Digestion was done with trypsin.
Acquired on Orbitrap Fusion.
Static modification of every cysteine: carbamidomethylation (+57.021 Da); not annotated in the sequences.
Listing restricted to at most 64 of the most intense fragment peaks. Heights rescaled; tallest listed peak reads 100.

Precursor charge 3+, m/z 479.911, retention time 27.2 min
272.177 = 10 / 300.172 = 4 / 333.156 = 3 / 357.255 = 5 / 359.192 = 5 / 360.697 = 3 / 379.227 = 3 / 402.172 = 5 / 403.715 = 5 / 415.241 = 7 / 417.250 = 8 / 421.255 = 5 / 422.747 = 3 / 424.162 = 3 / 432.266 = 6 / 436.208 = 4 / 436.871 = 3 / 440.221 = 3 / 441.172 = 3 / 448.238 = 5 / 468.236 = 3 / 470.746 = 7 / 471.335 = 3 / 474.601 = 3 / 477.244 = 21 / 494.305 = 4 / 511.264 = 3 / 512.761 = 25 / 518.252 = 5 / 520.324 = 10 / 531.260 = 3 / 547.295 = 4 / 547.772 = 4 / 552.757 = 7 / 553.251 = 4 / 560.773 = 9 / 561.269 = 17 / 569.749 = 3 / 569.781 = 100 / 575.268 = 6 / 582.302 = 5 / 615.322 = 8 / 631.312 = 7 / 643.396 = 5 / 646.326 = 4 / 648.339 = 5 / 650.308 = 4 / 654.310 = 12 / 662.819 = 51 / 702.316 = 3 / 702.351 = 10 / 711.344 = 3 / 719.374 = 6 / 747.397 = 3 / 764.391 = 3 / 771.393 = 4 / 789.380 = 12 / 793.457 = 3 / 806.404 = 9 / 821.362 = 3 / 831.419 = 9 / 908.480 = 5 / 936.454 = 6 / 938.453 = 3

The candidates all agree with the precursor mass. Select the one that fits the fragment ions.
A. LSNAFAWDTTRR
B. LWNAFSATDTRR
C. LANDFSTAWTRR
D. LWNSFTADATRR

B, namely LWNAFSATDTRR.

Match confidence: 99%
Peak assignments:
mz,ion
569.781,y10 2+
662.819,y11 2+
512.761,y9 2+
477.244,y8 2+
561.269,y10-NH3 2+
789.380,y7-NH3
654.310,y11-NH3 2+
702.351,y6-NH3
272.177,a2
560.773,y10-H2O 2+
806.404,y7
415.241,y3-NH3
631.312,y5-NH3
432.266,y3
719.374,y6
936.454,y8-NH3
403.715,y7 2+
648.339,y5
300.172,b2
547.295,y4
702.316,b6-NH3
468.236,y8-H2O 2+
333.156,internal-NAF